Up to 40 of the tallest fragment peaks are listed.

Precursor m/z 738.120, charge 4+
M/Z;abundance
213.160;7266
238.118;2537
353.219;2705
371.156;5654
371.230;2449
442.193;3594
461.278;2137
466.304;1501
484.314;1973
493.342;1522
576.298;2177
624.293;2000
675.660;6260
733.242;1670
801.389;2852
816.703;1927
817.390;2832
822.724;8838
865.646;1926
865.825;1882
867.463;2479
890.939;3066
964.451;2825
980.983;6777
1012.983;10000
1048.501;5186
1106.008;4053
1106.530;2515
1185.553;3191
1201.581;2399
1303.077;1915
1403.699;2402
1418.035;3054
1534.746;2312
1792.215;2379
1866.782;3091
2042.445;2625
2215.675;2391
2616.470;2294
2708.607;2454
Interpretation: VIISAPSADAPM[+15.9949]FVMGVNHEKYDNSLK
Confidence: 98%
Share of listed intensity explained: 64%
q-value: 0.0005
Neutral mass: 2948.451 Da
Order not fixed by the main ion series: V1-I2, I3-A5, P6-A8, G16-V17, N18-E20, K21-Y22, N24-K27
Labelled peaks: 461.278 y(4), 576.298 y(5), 867.463 y(7), 624.293 y(10) 2+, 1403.699 y(12), 1534.746 y(13), 817.390 y(14) 2+, 890.939 y(15) 2+, 964.451 y(16) 2+, 1012.983 y(17) 2+, 675.660 y(17) 3+, 1048.501 y(18) 2+, 1106.008 y(19) 2+, 822.724 y(22) 3+, 213.160 b(2), 484.314 b(5), 980.983 y(17)-CH4SO 2+, 466.304 b(5)-H2O, 371.156 internal PSAD, 442.193 internal PSADA

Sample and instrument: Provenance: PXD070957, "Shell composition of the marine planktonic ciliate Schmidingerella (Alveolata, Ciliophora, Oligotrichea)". The sample: organism: Schmidingerella; strain: SPMC 176; material: shells; medium: artificial seawater with f/2 medium, fed Heterocapsa triquetra and Isochrysis galbana; extract: proteinase K then trypsin digest. Peptides were generated by digestion with trypsin. MS/MS on Q Exactive, fragmentation by HCD.